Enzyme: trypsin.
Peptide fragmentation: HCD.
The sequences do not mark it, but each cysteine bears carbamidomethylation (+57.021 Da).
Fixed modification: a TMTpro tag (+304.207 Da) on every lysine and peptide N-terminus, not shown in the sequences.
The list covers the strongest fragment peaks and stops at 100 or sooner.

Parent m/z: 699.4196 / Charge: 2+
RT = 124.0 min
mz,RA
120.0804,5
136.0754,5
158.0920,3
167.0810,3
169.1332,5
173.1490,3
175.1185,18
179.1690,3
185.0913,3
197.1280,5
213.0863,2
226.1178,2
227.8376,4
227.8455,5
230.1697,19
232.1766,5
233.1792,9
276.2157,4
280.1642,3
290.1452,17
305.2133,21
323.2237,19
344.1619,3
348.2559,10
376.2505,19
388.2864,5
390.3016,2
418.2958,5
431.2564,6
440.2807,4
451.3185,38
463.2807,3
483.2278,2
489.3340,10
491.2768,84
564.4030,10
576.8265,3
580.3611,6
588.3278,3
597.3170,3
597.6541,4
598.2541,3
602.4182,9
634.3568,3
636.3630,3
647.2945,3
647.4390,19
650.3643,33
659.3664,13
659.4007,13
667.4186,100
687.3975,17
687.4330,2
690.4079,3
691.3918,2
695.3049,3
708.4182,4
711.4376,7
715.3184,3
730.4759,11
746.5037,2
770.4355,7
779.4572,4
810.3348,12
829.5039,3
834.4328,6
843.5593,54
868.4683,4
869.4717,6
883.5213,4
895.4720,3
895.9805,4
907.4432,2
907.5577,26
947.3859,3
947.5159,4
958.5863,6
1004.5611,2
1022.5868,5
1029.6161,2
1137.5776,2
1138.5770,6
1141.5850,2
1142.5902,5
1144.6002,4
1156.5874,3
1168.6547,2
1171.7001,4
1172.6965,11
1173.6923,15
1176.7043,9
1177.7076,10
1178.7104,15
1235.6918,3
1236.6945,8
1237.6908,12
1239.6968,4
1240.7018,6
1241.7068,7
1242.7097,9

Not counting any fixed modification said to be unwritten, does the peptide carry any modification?
Yes, list oxidation on M5.

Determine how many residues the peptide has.
It has 7 residues.

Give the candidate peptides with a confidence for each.
ADPVM[+15.9949]IK [0.99]

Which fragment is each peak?
| m/z | ion |
|---|---|
| 451.32 | y1 |
| 564.40 | y2 |
| 711.44 | y3 |
| 907.56 | y5 |
| 1022.59 | y6 |
| 376.25 | b1 |
| 491.28 | b2 |
| 588.33 | b3 |
| 687.40 | b4 |
| 834.43 | b5 |
| 947.52 | b6 |
| 647.44 | y3-64 |
| 746.50 | y4-64 |
| 843.56 | y5-64 |
| 958.59 | y6-64 |
| 770.44 | b5-64 |
| 883.52 | b6-64 |
| 348.26 | a1 |
| 463.28 | a2 |
| 659.40 | a4 |
| 667.42 | parent-64^2+ |
| 690.41 | parent-18^2+ |
| 344.16 | int PVM[+15.9949] |
| 305.21 | whole tag |

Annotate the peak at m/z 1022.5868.
m/z 1022.5868 corresponds to y6, i.e. the last 6 residues (DPVMIK), charge 1+.

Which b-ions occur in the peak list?
b1, b2, b3, b4, b5 and b6.

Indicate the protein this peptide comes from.
Glutamyl-tRNA(Gln) amidotransferase subunit B, mitochondrial (GATB, O75879), residues 542 to 548.

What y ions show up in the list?
y1, y2, y3, y5 and y6.